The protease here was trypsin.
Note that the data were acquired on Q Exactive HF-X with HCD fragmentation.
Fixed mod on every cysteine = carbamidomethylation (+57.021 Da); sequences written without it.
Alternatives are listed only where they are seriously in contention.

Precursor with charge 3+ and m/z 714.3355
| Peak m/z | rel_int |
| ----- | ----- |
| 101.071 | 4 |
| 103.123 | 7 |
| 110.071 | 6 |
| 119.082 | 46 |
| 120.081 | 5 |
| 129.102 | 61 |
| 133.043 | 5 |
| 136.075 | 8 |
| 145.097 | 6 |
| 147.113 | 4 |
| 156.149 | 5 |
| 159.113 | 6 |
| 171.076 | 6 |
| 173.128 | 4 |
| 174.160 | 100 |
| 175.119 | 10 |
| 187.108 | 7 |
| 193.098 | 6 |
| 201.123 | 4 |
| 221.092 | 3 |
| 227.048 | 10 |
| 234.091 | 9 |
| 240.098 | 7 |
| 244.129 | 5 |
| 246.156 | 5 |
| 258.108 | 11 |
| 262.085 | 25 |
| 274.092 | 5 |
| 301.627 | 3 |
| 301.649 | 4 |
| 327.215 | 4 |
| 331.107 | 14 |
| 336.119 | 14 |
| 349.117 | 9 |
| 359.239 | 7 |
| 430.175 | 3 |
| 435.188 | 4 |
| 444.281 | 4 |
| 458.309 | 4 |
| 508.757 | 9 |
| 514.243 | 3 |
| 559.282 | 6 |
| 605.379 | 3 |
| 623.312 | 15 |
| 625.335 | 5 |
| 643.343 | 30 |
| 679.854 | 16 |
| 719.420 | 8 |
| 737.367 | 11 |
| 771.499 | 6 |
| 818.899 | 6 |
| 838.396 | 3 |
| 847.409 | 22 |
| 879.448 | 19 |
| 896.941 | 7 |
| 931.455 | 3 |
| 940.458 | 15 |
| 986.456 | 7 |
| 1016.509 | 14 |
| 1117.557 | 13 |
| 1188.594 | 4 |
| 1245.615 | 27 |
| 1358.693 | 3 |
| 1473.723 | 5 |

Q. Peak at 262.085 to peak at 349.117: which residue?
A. Measured gap 87.032 versus residue mass 87.032: a match to serine (S).

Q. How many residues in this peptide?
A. Length: 19 residues.

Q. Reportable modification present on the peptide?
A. Negative.

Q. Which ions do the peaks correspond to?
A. 1245.615 is y11 | 262.085 is b2 | 847.409 is y15++ | 879.448 is y7 | 679.854 is y12++ | 623.312 is y11++ | 940.458 is y17++ | 336.119 is GYD internal | 331.107 is b3-H2O | 1016.509 is y8 | 1117.557 is y9 | 737.367 is y13++ | 175.119 is y1 | 234.091 is a2 | 349.117 is b3 | 508.757 is y8++ | 719.420 is y6 | 136.075 is immonium Y | 187.108 is SV internal | 896.941 is y16++ | 359.239 is y3 | 159.113 is SV-CO internal | 559.282 is y9++ | 818.899 is y14++ | 193.098 is GY-CO internal | 110.071 is immonium H | 120.081 is immonium F | 133.043 is immonium C(cam) | 1473.723 is y13 | 244.129 is SVG internal | 246.156 is y2 | 1188.594 is y10 | 435.188 is VGYD internal | 458.309 is y4 | 931.455 is y17-H2O++ | 221.092 is GY internal | 1358.693 is y12 | 838.396 is y15-H2O++ | 430.175 is b4-H2O | 605.379 is y5

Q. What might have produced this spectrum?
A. TCSVGYDIGATHCNFVLAR, 0.99

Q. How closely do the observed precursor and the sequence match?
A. With a calculated m/z of 714.3349, the error comes to +0.8 ppm.

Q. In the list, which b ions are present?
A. b2 and b3.